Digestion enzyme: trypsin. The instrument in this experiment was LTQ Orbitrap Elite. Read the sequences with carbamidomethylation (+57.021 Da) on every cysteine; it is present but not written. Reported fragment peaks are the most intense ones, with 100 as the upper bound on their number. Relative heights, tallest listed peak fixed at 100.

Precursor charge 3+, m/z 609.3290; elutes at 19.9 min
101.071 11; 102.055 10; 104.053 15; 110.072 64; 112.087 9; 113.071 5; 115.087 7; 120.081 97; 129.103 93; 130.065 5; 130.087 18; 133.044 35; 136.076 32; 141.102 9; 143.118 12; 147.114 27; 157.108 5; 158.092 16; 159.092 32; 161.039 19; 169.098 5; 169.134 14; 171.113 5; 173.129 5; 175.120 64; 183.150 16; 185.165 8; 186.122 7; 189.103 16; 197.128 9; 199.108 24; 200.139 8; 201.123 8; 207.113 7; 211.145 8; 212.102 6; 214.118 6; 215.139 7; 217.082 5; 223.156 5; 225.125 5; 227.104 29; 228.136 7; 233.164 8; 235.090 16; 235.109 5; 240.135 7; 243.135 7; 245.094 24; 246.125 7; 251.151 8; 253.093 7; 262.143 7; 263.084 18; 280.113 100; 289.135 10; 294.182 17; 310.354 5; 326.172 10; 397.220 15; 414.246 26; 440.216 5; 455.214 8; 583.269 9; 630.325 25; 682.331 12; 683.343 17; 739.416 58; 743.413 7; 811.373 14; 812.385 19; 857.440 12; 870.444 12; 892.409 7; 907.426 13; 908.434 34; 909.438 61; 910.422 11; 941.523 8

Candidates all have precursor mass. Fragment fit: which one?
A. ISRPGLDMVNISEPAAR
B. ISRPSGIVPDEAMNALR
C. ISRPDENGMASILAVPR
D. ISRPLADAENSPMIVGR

A, namely ISRPGLDMVNISEPAAR. Matched b and y ions per candidate: 8 for A, 2 for B, 4 for C and 2 for D.

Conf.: 0.99
Ion assignments: 102.055: imm. E, 104.053: imm. M, 112.087: imm. R-17, 157.108: y1-18, 158.092: y1-17, 173.129: a2, 175.120: y1, 201.123: b2, 397.220: y4-17, 414.246: y4, 630.325: y6, 739.416: b7, 743.413: y7, 857.440: y8, 870.444: b8